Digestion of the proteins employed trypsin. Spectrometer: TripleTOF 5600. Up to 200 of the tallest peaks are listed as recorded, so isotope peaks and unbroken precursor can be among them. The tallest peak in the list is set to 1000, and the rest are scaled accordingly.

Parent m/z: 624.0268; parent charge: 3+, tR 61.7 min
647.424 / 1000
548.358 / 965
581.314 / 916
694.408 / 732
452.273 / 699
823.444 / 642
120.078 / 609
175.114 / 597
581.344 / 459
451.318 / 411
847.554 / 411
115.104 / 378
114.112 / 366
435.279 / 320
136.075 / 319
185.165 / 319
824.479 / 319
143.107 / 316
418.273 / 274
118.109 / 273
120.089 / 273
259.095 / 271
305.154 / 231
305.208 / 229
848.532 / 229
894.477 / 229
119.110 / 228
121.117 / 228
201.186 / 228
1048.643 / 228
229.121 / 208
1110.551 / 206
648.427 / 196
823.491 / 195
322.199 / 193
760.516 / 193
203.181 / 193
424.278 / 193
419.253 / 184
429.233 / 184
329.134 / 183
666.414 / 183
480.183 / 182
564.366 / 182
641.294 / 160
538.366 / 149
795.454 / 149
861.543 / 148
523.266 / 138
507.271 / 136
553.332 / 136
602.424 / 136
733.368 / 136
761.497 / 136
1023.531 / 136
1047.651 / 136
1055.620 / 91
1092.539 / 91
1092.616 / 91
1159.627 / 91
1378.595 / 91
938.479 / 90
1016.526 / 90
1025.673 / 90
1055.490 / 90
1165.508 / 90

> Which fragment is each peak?
114.112 reporter, 115.104 reporter, 118.109 reporter, 119.110 reporter, 121.117 reporter, 424.278 y7(2+), 429.233 int(ESIV), 435.279 y3, 452.273 b1, 548.358 y4, 553.332 a2, 581.314 b2, 647.424 y5, 648.427 y5 13C, 666.414 a3, 694.408 b3, 760.516 y6, 795.454 a4, 823.444 b4, 847.554 y7, 894.477 b5, 1023.531 b6, 1092.539 b7-H2O, 1110.551 b7, 1159.627 y10-NH3

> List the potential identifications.
(+304.21)-FELEAESIVILFR
Conf.: confident
Other contenders: none found

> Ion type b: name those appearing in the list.
b1, b2, b3, b4, b5, b6 and b7.

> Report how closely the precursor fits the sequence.
theoretical_mz=624.0258; error=+1.7 ppm.

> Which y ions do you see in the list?
y3, y4, y5, y6 and y7.